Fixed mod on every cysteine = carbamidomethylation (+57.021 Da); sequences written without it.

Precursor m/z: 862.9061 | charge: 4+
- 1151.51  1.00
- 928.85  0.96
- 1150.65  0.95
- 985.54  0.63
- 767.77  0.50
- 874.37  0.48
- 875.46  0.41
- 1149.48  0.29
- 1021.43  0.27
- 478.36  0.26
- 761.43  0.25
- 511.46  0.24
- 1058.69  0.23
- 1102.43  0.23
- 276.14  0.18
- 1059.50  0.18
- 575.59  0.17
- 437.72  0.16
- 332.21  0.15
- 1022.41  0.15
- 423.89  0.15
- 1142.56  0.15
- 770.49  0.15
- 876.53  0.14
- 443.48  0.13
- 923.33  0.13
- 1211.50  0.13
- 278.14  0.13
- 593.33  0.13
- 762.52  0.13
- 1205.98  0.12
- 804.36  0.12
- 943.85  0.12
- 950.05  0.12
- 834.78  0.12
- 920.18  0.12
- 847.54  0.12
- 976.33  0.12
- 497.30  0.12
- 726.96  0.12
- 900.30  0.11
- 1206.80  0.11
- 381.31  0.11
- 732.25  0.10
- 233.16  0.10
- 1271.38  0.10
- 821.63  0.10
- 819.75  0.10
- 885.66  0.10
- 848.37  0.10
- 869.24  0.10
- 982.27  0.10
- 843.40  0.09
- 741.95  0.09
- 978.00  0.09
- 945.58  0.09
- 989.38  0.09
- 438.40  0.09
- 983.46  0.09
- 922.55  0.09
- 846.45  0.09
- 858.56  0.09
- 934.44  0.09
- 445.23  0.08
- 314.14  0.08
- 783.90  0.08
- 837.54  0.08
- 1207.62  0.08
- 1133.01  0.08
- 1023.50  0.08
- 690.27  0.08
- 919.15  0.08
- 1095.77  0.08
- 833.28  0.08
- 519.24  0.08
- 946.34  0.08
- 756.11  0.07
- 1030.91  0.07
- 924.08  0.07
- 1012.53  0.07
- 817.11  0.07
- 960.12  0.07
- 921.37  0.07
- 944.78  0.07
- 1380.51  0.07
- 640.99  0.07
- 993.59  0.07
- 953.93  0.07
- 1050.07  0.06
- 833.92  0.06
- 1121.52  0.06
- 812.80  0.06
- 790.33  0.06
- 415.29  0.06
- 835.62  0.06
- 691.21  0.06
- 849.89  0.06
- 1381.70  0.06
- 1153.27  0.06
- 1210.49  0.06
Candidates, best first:
- FRCPEALFQPSFLGMESAGIHETSYN[+0.9840]SIMK	98%
PTMs: deamidation on N26 | Calculated monoisotopic mass: 3447.5938 Da | Mass error: +0.4 ppm | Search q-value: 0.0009 | Neutral mass: 3447.595 Da | Residues whose order the peaks leave open: F1-E5, F12-L13, G14-A18, G19-I20, H21-T23, S24-Y25, S27-I28, M29-K30
Assigned peaks:
- 276.14: a2+
- 278.14: y2+
- 381.31: b6++
- 437.72: b7++
- 478.36: y4+
- 511.46: b8++
- 593.33: y5+
- 690.27: b5+
- 767.77: y21+++
- 843.40: y7+
- 858.56: prec-H2O++++
- 874.37: b7+
- 928.85: y17++
- 1021.43: b8+
- 1022.41: b8+ iso1
- 1058.69: y19++
- 1102.43: y20++
- 1121.52: a9+
- 1149.48: b9+
- 1150.65: y21++
- 1210.49: y10+
- 1380.51: y12+
- 1381.70: y12+ iso1

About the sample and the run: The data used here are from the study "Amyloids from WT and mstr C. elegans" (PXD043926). Sample origin: Caenorhabditis elegans. Recorded for this sample: strain: N2; genotype: wild type; material: whole worms; time: young adult; extract: amyloid enrichment (water-recovered, NaCl-precipitated insoluble fraction). Proteins were cut into peptides with trypsin. The fragmentation method was HCD, and the measurements were made on Orbitrap Fusion Lumos. The fragment scans are low resolution (about ±0.5 m/z).